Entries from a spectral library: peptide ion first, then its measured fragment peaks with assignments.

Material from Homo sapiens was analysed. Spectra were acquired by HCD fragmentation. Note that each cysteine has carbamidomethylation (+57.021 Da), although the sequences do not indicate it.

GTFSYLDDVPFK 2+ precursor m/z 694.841
120.081 86 Imm-F
129.102 13 y1-H2O+
130.086 3 y1-NH3+
131.081 8 a2+
136.076 24 Imm-Y
147.113 17 y1+
159.076 11 b2+
159.091 3
173.128 4
175.119 2
187.144 3
199.180 3
201.123 8
207.112 9 int(FS-CO)
211.143 2
217.097 2 int(FS-H2O)
217.133 9 int(PF-CO)
223.108 4 int(SY-CO)
226.118 2
235.107 11 int(FS)
245.128 12 int(PF)
249.122 3 int(TF)
249.159 3
251.102 3 int(SY)
260.140 2
263.140 2
268.163 2
284.009 3
288.135 20 b3-H2O+
294.181 11 y2+
306.145 2 b3+
344.146 3 int(LDD)
348.154 3
373.150 3
375.166 8 b4-H2O+
380.160 4
391.159 3
391.234 100 y3+
393.175 11 b4+
393.227 2
417.219 2 y7++
427.897 2
454.975 2
465.247 2
490.302 21 y4+
493.201 3
510.235 2
520.222 3
538.242 3
560.273 3
578.278 3
594.240 3
605.327 13 y5+
675.300 2
706.371 3
720.353 35 y6+
833.441 49 y7+
838.411 3
839.416 3
996.504 32 y8+
1065.520 3 y9-H2O+
1083.541 42 y9+
1230.620 4 y10+
1341.554 3
Conf.: very high

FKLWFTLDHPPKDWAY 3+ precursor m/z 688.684
101.070 6
110.071 13 Imm-H
120.081 32 Imm-F
129.102 100
130.065 10
132.081 3
136.076 13 Imm-Y
141.102 8
159.092 19 Imm-W
165.054 5
170.059 3
182.081 20 y1+
253.118 7 y2+
270.182 13
271.141 7
272.176 10
276.170 28 b2+
280.727 3
300.169 12
306.158 5
318.180 3
371.245 5 b3-H2O+
389.256 16 b3+
438.240 6
439.223 6
445.986 3
456.263 5
572.290 3
602.028 4
631.382 5
695.363 9
732.435 6
745.370 7 y12++
747.877 4
754.902 5
779.384 8 y6+
800.380 4
801.138 3
804.426 3 b13-H2O++
838.401 10 y13++
838.913 9
845.523 5
868.465 3
876.419 30 y7+
877.443 10
894.957 9 y14++
895.443 14
906.493 4
959.015 5
963.907 4
986.869 3
992.611 4
1041.587 5
1051.549 5 b8+
1106.649 3
1238.196 4
1257.195 3
1262.246 4
1309.658 6
1314.438 3
1342.693 5
1343.673 7
1490.743 4
1989.842 3
Conf.: very high